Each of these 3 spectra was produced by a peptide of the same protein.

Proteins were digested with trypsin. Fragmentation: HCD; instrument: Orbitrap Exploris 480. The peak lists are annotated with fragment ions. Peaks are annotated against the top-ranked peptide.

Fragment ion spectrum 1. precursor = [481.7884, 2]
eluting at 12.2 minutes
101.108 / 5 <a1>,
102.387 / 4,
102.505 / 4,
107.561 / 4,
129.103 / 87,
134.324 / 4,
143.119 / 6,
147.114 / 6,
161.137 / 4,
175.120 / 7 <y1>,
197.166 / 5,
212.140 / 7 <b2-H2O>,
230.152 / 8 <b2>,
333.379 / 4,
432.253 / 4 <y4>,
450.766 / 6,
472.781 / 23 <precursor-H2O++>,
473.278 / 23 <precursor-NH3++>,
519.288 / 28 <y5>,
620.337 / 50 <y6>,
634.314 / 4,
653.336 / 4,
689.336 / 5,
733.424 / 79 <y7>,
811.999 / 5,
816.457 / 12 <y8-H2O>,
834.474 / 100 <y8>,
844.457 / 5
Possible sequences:
1) KTLTSSLGR - 0.99

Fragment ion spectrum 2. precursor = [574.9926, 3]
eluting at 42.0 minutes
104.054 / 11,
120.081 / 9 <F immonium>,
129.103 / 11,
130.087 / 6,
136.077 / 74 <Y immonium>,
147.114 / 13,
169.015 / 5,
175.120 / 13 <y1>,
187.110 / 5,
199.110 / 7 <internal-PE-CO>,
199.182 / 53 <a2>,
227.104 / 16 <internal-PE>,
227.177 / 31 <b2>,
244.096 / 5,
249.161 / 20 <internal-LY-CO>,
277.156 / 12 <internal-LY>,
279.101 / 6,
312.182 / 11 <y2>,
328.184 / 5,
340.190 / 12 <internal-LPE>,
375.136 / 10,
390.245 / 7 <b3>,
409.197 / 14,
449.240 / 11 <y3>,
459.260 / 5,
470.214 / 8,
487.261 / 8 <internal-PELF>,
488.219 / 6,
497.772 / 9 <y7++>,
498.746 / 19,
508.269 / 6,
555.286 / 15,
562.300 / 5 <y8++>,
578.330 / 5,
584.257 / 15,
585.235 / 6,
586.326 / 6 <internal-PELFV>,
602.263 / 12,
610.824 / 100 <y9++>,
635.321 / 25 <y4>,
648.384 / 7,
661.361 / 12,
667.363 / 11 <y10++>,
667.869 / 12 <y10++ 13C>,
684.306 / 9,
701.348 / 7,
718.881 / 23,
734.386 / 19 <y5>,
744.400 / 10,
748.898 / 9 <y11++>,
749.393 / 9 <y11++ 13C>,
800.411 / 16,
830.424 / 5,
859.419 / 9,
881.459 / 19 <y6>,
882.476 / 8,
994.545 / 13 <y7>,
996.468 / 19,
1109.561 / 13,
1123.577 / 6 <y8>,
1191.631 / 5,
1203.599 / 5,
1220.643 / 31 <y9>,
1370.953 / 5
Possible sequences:
1) ILYLPELFVWHHR - 0.99
Probably co-isolated: QDMLNVYDVLLHDHVVMMK, 4+, precursor 575.79. Ions: y1 147.11, b2 244.10, b3 375.14, y3 409.20, b4 488.22, y4 508.27, b5 602.26, y7 859.42, y9 1109.56

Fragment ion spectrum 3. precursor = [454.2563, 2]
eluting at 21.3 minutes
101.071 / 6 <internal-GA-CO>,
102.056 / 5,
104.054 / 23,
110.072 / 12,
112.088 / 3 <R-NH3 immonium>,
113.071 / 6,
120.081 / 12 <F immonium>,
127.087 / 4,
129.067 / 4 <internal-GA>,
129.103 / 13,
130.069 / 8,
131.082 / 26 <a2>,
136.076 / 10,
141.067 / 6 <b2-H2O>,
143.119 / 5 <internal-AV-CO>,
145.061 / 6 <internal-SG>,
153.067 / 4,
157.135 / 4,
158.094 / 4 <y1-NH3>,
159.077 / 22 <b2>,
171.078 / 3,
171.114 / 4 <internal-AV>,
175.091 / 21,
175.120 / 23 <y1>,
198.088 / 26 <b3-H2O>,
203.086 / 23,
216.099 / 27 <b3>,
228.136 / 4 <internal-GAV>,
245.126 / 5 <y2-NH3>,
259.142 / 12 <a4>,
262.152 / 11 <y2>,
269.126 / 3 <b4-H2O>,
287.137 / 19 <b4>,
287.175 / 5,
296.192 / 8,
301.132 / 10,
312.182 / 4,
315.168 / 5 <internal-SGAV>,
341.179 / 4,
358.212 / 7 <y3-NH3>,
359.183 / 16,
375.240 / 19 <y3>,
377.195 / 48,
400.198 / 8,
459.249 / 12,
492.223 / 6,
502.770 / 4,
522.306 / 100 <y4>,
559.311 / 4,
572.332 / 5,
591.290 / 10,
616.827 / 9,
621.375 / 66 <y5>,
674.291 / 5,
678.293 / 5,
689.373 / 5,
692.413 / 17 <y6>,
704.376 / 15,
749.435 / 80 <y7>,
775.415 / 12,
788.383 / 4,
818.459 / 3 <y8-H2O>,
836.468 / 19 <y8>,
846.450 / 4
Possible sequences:
1) ASGAVFLSR - 0.99

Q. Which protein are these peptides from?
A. Glycosyl transferase (C3Y92_03575, A0A4P6HKG5, Solidesulfovibrio carbinolicus).

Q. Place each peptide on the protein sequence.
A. ASGAVFLSR (129-137), ILYLPELFVWHHR (199-211), KTLTSSLGR (334-342).

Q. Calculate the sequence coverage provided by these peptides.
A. They cover 9% of the protein, 31 of its 342 residues.